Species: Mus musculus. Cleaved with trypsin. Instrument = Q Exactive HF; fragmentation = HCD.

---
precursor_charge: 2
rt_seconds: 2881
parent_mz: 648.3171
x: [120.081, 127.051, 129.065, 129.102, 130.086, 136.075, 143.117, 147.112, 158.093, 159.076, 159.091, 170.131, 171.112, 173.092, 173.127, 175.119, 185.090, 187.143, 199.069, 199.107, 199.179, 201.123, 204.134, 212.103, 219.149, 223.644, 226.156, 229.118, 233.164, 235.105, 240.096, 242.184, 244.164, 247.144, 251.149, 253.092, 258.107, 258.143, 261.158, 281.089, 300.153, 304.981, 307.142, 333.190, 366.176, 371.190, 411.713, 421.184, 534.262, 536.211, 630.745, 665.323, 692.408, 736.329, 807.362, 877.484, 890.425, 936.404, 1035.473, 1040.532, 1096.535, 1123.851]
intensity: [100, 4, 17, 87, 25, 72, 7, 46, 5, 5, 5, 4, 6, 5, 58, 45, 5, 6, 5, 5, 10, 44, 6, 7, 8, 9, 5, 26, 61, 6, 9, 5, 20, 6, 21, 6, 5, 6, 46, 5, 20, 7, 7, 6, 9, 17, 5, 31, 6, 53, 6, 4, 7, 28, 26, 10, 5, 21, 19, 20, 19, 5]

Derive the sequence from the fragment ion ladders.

The neutral mass calculated from the precursor m/z 648.3171 and charge 2+ is 1294.620 Da.

y series, read from the C-terminus, beginning at water plus a proton (19.018):
y1 147.112: +128.094 = K
y2 307.142: +160.030 = C(+57.02)
y 421.184: +114.042 = perhaps N, or G + G
y 536.211: +115.027 = perhaps D
y 736.329: +200.118 = a gap, perhaps L/I + S, or T + V
y 807.362: +71.033 = A
y 936.404: +129.042 = E
y 1035.473: +99.069 = V
From the end of the y ladder to the whole peptide (MH+): 260.15 = a gap, perhaps F + L/I

Result: (260.15 Da)VEA(200.118 Da)(115.027 Da)(114.042 Da)C[Carbamidomethyl]K, incomplete where a mass is shown.

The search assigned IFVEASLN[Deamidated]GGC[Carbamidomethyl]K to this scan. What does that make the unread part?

IF weighs 260.152, for the gap of 260.15.
SL weighs 200.116, for the gap of 200.118.
N[Deamidated] weighs 115.027, for the gap of 115.027.
GG weighs 114.043, for the gap of 114.042.
Whole peptide: calculated 1294.623 Da, measured 1294.620.

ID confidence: 99%
Peak assignments: 120.081 [F immonium] | 129.102 [y1-H2O] | 130.086 [y1-NH3] | 147.112 [y1] | 159.076 [int. AS] | 173.127 [int. SL-CO] | 201.123 [int. SL] | 219.149 [int. FV-CO] | 229.118 [int. VE] | 233.164 [a2] | 247.144 [int. FV] | 261.158 [b2] | 300.153 [int. VEA] | 307.142 [y2] | 421.184 [y4] | 536.211 [y5] | 736.329 [y7] | 807.362 [y8] | 936.404 [y9] | 1035.473 [y10]